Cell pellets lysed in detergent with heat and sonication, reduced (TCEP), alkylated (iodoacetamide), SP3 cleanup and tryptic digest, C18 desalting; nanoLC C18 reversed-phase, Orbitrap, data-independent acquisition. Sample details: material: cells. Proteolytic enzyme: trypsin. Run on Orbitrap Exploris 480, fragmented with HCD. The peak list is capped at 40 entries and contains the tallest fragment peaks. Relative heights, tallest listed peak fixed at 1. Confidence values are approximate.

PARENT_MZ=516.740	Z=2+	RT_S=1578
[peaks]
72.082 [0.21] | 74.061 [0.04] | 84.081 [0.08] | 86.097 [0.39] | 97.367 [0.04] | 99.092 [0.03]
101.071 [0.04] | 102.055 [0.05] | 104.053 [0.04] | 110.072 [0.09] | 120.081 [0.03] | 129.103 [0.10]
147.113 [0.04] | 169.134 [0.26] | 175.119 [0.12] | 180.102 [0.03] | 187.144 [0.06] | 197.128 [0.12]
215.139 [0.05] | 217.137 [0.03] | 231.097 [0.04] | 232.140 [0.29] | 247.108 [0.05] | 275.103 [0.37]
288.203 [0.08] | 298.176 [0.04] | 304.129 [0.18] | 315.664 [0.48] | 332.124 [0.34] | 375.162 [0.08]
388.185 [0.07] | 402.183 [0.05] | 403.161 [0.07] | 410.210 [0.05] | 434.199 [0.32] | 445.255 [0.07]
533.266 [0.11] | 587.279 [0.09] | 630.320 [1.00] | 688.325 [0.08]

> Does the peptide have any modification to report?
Yes. On the peptide: cyclisation to pyroglutamate on the N-terminus.

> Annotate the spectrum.
y1 = 175.119; y2 = 232.140; y4 = 434.199; y5 = 533.266; y6 = 630.320; y6(2+) = 315.664; b2 = 275.103; b3 = 332.124; b4 = 403.161; a2 = 247.108; a3 = 304.129; internal-PV-28 = 169.134; internal-PV = 197.128; immonium V = 72.082; immonium Q = 101.071

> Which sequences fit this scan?
[Gln->pyro-Glu]-QYGAPVSDGR
Posterior probability: 99%

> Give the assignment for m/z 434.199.
m/z 434.199, ion y4, the last 4 residues (SDGR), charge 1+.

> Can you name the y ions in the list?
y1, y2, y4, y5 and y6.

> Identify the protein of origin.
Succinate--CoA ligase [ADP-forming] subunit beta (sucC, A1AZH7), residues 14 to 23.